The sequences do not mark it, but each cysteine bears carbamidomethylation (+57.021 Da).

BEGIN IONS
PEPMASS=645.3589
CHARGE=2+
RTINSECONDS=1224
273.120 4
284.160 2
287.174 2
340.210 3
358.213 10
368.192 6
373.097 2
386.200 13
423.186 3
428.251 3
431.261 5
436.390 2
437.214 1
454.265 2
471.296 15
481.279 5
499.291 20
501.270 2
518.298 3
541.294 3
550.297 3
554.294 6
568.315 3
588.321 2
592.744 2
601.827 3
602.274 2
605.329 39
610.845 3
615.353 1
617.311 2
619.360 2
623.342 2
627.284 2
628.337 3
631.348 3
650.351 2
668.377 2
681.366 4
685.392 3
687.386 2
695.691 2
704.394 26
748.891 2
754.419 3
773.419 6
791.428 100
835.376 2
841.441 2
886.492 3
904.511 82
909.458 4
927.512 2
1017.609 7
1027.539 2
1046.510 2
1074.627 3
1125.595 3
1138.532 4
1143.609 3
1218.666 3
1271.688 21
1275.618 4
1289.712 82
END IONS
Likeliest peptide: AGSGLLSVSSGQVK - confident
PTMs: none
Monoisotopic mass: 1288.6987 Da
Mass error: +3.5 ppm
Cleavages seen: 10 of 13
Residues the ladder does not order: G2-S3, G11-V13
Interpreted peaks:
mz,ion
273.12,b4
358.21,a5
368.19,b5-H2O
386.20,b5
431.26,y4
471.30,a6
481.28,b6-H2O
499.29,b6
501.27,y5-NH3
518.30,y5
568.32,b7-H2O
605.33,y6
685.39,b8
704.39,y7
754.42,b9-H2O
773.42,y8-H2O
791.43,y8
841.44,b10-H2O
886.49,y9-H2O
904.51,y9
1017.61,y10
1074.63,y11
1125.60,b13-H2O
1143.61,b13
1218.67,y13
1289.71,precursor

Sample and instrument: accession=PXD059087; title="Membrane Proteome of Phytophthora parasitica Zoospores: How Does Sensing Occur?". In terms of species, the sample is from Phytophthora nicotianae. Recorded for this sample: material: zoospore cell body membrane fraction; time: zoospore stage; medium: V8 liquid medium, then 2% water agar for 7 days, zoospores released in water; extract: membrane-enriched (Mem-PER), SDS-PAGE gel band in-gel tryptic digest. Proteins were subjected to digestion with trypsin. The experiment used timsTOF Pro as its mass spectrometer.